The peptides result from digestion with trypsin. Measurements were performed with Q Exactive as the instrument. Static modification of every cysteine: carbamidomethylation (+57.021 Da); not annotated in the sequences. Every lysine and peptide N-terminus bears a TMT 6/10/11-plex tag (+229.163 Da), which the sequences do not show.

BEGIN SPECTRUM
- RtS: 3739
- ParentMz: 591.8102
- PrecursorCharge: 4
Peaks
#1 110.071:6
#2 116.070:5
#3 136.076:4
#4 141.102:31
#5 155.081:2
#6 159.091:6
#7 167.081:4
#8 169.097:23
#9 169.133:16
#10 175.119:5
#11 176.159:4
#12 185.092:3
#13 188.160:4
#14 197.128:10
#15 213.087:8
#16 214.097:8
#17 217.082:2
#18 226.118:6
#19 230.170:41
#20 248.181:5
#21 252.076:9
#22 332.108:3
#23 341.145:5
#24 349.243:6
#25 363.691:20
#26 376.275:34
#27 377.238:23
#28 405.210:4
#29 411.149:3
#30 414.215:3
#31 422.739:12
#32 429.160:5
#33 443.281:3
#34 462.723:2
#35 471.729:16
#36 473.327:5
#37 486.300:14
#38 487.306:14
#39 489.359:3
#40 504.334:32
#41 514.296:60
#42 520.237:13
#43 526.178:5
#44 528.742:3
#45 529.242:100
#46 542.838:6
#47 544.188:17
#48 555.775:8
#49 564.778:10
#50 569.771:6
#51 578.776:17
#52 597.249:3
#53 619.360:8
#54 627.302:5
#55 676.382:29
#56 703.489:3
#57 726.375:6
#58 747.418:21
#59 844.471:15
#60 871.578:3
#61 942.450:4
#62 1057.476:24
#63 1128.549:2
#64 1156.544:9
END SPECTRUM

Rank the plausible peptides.
FHPDTDDVPVPAPAGDQK [0.99]

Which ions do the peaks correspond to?
110.07 is immonium H; 141.10 is int(PA-CO); 169.10 is int(PA); 169.13 is int(VP-CO); 185.09 is int(PD-CO); 197.13 is int(VP); 213.09 is int(PD); 217.08 is int(DT); 226.12 is int(PAG); 230.17 is whole tag; 332.11 is int(DTD); 341.15 is int(PAGD); 349.24 is a1; 363.69 is b4(2+); 376.28 is y1; 377.24 is b1; 405.21 is b5-H2O(2+); 414.22 is b5(2+); 422.74 is y6(2+); 429.16 is int(PDTD); 462.72 is b6-H2O(2+); 471.73 is b6(2+); 486.30 is a2; 487.31 is y2-NH3; 504.33 is y2; 514.30 is b2; 520.24 is b7-H2O(2+); 529.24 is b7(2+); 544.19 is int(PDTDD); 569.77 is b8-H2O(2+); 578.78 is b8(2+); 619.36 is y3; 627.30 is b9(2+); 676.38 is y4; 726.38 is b4; 747.42 is y5; 844.47 is y6; 942.45 is b6; 1057.48 is b7; 1128.55 is a8; 1156.54 is b8